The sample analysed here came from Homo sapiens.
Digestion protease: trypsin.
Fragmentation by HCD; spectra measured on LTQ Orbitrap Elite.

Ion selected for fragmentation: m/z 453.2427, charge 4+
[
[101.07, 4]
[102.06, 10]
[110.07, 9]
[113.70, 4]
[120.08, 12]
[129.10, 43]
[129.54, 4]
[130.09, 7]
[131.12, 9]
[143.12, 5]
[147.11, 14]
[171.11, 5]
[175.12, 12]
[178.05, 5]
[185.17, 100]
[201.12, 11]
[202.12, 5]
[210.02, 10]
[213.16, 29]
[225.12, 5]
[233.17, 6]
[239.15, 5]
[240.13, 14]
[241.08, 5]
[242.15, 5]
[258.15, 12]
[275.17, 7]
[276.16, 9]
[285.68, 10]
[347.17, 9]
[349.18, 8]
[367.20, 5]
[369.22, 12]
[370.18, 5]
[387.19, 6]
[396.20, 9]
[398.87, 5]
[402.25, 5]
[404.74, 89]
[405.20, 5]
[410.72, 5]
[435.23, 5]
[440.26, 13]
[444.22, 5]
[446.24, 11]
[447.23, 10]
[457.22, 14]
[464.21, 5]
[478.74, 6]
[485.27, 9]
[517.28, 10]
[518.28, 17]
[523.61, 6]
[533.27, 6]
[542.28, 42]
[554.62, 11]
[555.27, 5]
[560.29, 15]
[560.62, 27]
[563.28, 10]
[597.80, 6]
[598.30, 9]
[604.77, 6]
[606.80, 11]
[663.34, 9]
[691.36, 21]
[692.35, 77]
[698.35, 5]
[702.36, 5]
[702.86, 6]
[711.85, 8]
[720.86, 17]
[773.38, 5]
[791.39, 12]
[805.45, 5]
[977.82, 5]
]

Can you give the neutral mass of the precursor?
1808.942 Da [(m/z − 1.00728) × 4].

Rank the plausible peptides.
LQKDLEGLSQRHEEK
Match confidence: 99%

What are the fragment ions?
101.07 = Imm-Q, 102.06 = Imm-E, 110.07 = Imm-H, 129.10 = y1-H2O, 130.09 = y1-NH3, 147.11 = y1, 225.12 = b2-NH3, 242.15 = b2, 258.15 = y2-H2O, 276.16 = y2, 387.19 = y3-H2O, 405.20 = y3, 457.22 = y7^2, 485.27 = b4, 523.61 = y13^3, 533.27 = y9-H2O^2, 542.28 = y9^2, 597.80 = y10-H2O^2, 606.80 = y10^2, 663.34 = y11^2, 698.35 = y5, 711.85 = y12-H2O^2, 720.86 = y12^2

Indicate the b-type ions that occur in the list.
b2 and b4.

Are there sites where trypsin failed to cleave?
Count: 2. Location: after K3 and R11.

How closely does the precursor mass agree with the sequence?
The m/z should be 453.2418 in theory, so the error is +2.0 ppm.

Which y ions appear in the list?
y1, y2, y3, y5, y7, y9, y10, y11, y12 and y13.